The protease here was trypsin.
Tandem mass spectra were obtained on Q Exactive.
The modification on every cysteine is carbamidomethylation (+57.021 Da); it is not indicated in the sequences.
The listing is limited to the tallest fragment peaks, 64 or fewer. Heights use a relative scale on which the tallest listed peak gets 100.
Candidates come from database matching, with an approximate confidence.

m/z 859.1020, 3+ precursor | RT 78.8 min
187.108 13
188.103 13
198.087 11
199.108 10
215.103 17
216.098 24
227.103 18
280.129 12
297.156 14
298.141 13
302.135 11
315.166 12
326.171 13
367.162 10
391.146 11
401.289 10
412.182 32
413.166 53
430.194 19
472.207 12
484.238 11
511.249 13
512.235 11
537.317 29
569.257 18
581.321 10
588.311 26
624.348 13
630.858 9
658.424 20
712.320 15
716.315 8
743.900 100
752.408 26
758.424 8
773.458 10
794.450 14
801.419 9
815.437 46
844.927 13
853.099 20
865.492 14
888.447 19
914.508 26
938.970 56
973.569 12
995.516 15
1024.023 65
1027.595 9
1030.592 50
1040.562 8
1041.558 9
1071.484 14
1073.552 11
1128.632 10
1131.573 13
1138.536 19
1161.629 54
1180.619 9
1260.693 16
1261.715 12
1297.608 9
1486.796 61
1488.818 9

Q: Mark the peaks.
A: 401.289 is y3 +LIR; 658.424 is y5 +KE; 773.458 is y6 +D; 973.569 is y8 +SL; 1030.592 is y9 +G; 1161.629 is y10 +M; 581.321 is y10^2+; 1260.693 is y11 +V; 630.858 is y11^2+; 1486.796 is y13 +PE; 743.900 is y13^2+; 801.419 is y14^2+ +D; 844.927 is y15^2+ +S; 888.447 is y16^2+ +S; 938.970 is y17^2+ +T; 995.516 is y18^2+ +I; 1024.023 is y19^2+ +G; 1073.552 is y20^2+ +V; 1180.619 is y22^2+ +VD; 216.098 is b2 +QS; 315.166 is b3 +V; 430.194 is b4 +D; 198.087 is b2-H2O; 297.156 is b3-H2O; 298.141 is b3-NH3; 412.182 is b4-H2O; 413.166 is b4-NH3; 511.249 is b5-H2O; 512.235 is b5-NH3; 569.257 is b6-NH3; 1071.484 is b11-H2O; 1297.608 is b13-H2O; 188.103 is a2; 853.099 is precursor-H2O^3+; 187.108 is int SV; 199.108 is int PE-CO; 215.103 is int VD; 227.103 is int PE; 302.135 is int SVD; 326.171 is int PEV; 391.146 is int TSSD

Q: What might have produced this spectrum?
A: QSVDVGITSSDPEVMGSLDKELIR - very high
Apparently also in the isolation window: VLTEFTLVGAVPTQSR/2 at m/z 859.48, with 588.311 is y5; 815.437 is y8; 914.508 is y9; 1027.595 is y10; 1128.632 is y11